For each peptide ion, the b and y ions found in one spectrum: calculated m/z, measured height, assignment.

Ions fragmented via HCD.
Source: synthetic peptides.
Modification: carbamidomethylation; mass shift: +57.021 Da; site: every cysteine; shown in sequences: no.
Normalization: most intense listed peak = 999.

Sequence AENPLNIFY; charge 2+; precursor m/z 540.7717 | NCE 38
(182.081 999) <y1>
(201.087 285) <b2>
(315.130 192) <b3>
(329.150 365) <y2>
(412.183 76) <b4>
(525.267 85) <b5>
(639.310 166) <b6>
(752.394 134) <b7>

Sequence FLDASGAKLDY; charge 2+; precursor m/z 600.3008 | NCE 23
(182.081 139) <y1>
(261.160 393) <b2>
(297.108 105) <y2>
(376.187 246) <b3>
(377.193 29) <y7^2>
(410.192 15) <y3>
(447.224 109) <b4>
(470.225 10) <y9^2>
(509.764 99) <b10^2>
(526.767 36) <y10^2>
(534.256 65) <b5>
(538.287 50) <y4>
(609.324 35) <y5>
(662.314 21) <b7>
(666.346 231) <y6>
(753.378 370) <y7>
(790.409 24) <b8>
(824.415 203) <y8>
(903.493 107) <b9>
(939.442 999) <y9>
(1018.520 150) <b10>
(1052.526 66) <y10>

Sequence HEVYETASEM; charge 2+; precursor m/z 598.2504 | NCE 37
(150.058 999) <y1>
(267.109 489) <b2>
(366.177 384) <b3>
(529.241 197) <b4>
(658.283 360) <b5>
(759.331 161) <b6>